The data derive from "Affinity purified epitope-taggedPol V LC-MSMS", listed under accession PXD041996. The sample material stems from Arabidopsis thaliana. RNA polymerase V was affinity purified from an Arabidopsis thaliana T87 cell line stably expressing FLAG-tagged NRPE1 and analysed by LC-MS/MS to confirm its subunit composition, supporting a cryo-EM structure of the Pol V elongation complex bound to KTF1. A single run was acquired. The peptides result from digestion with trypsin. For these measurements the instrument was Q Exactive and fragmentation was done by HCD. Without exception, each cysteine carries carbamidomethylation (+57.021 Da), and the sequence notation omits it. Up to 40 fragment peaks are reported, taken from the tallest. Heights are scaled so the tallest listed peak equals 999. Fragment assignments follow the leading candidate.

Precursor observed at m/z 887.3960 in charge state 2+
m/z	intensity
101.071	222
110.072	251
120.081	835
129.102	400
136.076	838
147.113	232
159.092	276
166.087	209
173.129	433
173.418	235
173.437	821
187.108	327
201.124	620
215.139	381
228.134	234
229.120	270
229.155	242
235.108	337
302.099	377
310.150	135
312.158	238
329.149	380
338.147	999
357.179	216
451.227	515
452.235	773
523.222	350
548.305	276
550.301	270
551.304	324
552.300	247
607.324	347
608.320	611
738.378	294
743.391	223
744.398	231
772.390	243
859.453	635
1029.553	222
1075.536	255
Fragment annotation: 147.11: y1 +K; 548.31: y6; 859.45: y9 +PVD; 1075.54: y11 +TD; 302.10: b3 +ADD; 129.10: y1-H2O; 312.16: internal DPV; 120.08: F immonium; 136.08: Y immonium
Proposed peptide: ADDFSYTDPVDGSVASK
Confidence: probable
Mods: none | Elemental formula: C76H112N18O31 | Monoisotopic mass: 1772.7741 Da | Matched intensity: 27% | Cleavages seen: 5 of 16 | Order not fixed by the main ion series: A1-D3, F4-Y6, T7-D8, P9-D11, G12-S16